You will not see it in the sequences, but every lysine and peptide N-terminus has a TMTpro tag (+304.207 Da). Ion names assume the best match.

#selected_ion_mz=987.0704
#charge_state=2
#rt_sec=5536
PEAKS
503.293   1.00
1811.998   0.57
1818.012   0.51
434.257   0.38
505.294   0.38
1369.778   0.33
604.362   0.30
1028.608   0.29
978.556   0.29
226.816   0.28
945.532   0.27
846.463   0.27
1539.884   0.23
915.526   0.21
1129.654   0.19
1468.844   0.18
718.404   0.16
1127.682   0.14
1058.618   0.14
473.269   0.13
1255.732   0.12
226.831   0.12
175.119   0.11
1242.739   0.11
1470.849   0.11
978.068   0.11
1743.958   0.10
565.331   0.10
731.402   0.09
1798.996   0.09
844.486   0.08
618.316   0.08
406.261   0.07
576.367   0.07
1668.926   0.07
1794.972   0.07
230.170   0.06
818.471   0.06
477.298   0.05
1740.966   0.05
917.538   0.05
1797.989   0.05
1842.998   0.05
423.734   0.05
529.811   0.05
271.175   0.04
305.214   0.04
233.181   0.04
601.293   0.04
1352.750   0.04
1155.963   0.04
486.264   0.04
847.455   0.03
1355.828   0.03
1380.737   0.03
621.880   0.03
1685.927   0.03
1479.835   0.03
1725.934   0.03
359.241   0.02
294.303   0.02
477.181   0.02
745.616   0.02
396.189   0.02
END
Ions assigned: y1 = 175.12, y3 = 359.24, y5 = 503.29, y6 = 618.32, y7 = 731.40, y8 = 844.49, y9 = 915.53, y10 = 1028.61, y11 = 1127.68, y12 = 1255.73, y13 = 1369.78, y14 = 1468.84, y15 = 1539.88, b1 = 434.26, b2 = 505.29, b3 = 604.36, b4 = 718.40, b5 = 846.46, b6 = 945.53, b7 = 1058.62, b8 = 1129.65, b9 = 1242.74, b10 = 1355.83, b11 = 1470.85, b14 = 1685.93, y2-NH3 = 271.18, y5-NH3 = 486.26, y6-NH3 = 601.29, y13-NH3 = 1352.75, b14-NH3 = 1668.93, a1 = 406.26, a2 = 477.30, a3 = 576.37, a5 = 818.47, a6 = 917.54, parent-H2O++ = 978.07, parent-NH3++ = 978.56, whole tag = 305.21
First choice: EAVNQVIALLDSGALR
Reliability: secure, 99%
Modified residues: only the fixed ones; Elemental formula: C80[13C]7H150N22[15N]2O27; Monoisotopic mass: 1972.1278 Da; Precursor mass error: -0.8 ppm; Matched intensity: 71%; Backbone bonds with an ion: 14 of 15; Observed mass: 1972.126 Da; Stretches of unproven order: S12-G13

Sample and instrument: Proteolysis was carried out with trypsin. The instrument was Orbitrap Fusion Lumos.